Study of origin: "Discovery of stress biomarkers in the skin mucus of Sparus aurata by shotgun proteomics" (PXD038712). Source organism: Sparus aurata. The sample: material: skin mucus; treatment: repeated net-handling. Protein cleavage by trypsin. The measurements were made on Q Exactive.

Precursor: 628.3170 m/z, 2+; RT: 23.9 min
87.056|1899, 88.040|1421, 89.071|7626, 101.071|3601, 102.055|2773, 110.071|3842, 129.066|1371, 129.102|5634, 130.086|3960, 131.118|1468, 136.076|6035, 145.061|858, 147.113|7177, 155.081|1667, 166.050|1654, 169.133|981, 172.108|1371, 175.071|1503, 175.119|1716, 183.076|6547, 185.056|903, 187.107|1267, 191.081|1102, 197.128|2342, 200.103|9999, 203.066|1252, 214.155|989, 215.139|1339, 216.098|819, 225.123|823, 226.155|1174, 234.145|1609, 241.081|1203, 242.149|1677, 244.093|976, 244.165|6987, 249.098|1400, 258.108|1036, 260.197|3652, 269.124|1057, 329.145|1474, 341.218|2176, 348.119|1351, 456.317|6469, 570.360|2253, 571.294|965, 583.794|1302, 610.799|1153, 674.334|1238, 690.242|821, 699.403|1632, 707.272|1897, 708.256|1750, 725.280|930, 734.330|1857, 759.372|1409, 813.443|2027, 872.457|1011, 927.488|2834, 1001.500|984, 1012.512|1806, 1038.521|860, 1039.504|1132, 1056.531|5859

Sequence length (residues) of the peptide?
Residue count: 11.

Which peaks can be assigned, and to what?
y(1) +K 147.11 | y(2) +I 260.20 | y(4) +PV 456.32 | y(5) +N 570.36 | y(6) +E 699.40 | y(7) +N 813.44 | y(8) +N 927.49 | y(9) +E 1056.53 | b(2) +AQ 200.10 | b(3) +E 329.15 | y(1)-H2O 129.10 | y(1)-NH3 130.09 | y(9)-H2O 1038.52 | y(9)-NH3 1039.50 | y(10)-H2O^2 583.79 | b(2)-NH3 183.08 | a(2) 172.11 | Imm-N 87.06 | Imm-Q 101.07 | Imm-E 102.06

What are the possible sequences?
AQENNENPVIK
Confidence: 0.99

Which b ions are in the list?
b2 and b3.